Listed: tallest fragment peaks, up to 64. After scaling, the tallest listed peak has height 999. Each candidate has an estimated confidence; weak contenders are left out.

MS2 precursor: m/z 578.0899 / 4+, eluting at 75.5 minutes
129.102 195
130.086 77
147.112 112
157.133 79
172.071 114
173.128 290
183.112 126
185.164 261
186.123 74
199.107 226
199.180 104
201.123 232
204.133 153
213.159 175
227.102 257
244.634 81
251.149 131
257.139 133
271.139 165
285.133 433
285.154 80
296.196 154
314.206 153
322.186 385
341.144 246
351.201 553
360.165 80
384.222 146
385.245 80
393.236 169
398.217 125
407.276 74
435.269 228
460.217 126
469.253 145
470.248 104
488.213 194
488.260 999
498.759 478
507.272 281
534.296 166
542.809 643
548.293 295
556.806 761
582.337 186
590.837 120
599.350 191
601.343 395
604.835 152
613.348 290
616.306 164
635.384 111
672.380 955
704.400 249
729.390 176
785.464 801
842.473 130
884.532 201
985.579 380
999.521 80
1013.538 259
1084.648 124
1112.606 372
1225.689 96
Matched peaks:
y1: 147.112
y2: 204.133
y3: 351.201
y4: 488.260
y4 2+: 244.634
y5: 601.343
y6: 672.380
y7: 785.464
y7 2+: 393.236
y8: 884.532
y9: 985.579
y10: 1084.648
b2: 227.102
b3: 341.144
b4: 488.213
b5: 616.306
b6: 729.390
b7: 842.473
b9: 1013.538
b9 2+: 507.272
b10: 1112.606
b10 2+: 556.806
b11: 1225.689
b11 2+: 613.348
y1-H2O: 129.102
y1-NH3: 130.086
y2-H2O: 186.123
y4-H2O: 470.248
b9-NH3 2+: 498.759
b10-NH3 2+: 548.293
b11-NH3 2+: 604.835
b13-H2O 2+: 704.400
a2: 199.107
a4: 460.217
GN internal: 172.071
VT-CO internal: 173.128
VT-H2O internal: 183.112
VL-CO internal: 185.164
VT internal: 201.123
VL internal: 213.159
IH internal: 251.149
HF-CO internal: 257.139
GNV internal: 271.139
HF internal: 285.133
LGN internal: 285.154
LVT-H2O internal: 296.196
LVT internal: 314.206
AIH internal: 322.186
LGNV internal: 384.222
TVLA internal: 385.245
IHF internal: 398.217
LAIH internal: 435.269
AIHF internal: 469.253
Possible sequences:
- PENFKLLGNVLVTVLAIHFGK (very high, 99%)
Chemical formula: C110H177N27O27 | Theoretical neutral mass: 2308.3307 Da | Error: -0.1 ppm

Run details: Source species: Homo sapiens. The sample: clinical group: histologically normal; time: fetal; material: heart; extract: basic reversed-phase peptide fractionation; method: basic reversed-phase fractionation, LTQ Orbitrap Elite; fraction: 02. Fragmentation was done with HCD.